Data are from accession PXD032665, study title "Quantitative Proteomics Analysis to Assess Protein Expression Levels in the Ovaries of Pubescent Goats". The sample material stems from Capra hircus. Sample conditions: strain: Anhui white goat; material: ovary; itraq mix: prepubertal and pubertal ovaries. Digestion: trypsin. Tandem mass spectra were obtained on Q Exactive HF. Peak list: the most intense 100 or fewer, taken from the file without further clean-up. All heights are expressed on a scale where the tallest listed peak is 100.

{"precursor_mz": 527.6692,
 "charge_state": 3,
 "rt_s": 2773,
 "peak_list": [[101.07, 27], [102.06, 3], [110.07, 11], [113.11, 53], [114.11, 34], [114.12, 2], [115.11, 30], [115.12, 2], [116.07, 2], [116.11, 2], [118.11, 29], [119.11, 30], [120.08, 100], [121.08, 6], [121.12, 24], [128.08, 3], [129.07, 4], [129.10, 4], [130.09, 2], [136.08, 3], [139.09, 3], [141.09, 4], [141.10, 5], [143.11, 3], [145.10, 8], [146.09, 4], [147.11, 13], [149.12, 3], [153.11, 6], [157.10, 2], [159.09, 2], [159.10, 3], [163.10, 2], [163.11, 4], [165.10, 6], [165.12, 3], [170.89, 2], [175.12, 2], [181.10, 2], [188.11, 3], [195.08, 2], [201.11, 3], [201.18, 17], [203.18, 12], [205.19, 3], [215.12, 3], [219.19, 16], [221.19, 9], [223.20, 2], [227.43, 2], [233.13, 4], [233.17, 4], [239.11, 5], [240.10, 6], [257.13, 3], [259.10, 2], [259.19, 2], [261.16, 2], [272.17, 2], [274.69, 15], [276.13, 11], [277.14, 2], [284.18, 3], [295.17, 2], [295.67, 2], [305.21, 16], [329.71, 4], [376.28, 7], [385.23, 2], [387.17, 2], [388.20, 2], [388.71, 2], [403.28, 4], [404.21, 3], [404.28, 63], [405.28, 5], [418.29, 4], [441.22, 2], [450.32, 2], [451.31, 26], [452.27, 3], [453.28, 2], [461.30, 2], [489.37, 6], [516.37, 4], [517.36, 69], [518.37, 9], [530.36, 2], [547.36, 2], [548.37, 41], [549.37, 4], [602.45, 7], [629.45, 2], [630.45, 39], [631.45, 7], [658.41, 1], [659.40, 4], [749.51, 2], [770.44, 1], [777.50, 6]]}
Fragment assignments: 101.07: imm. Q, 113.11: reporter, 114.11: reporter, 114.12: reporter, 115.11: reporter, 115.12: reporter, 116.11: reporter, 118.11: reporter, 119.11: reporter, 121.12: reporter, 261.16: LF internal, 274.69: y2(2+), 276.13: FQ internal, 277.14: FQ internal M+1, 305.21: cleaved tag, 376.28: a1, 404.28: b1, 405.28: b1 M+1, 451.31: y1, 489.37: a2, 517.36: b2, 518.37: b2 M+1, 548.37: y2, 549.37: y2 M+1, 602.45: a3, 630.45: b3, 631.45: b3 M+1, 659.40: y3-NH3
Leading candidate: (itraq8)-VLLFQQPK(itraq8), probability 0.95
Formula: C61[13C]14H125N17[15N]2O17
Monoisotopic mass: 1579.9911 Da
Precursor mass error: -3.4 ppm
Share of listed intensity explained: 60%
Cleavages seen: 5 of 7
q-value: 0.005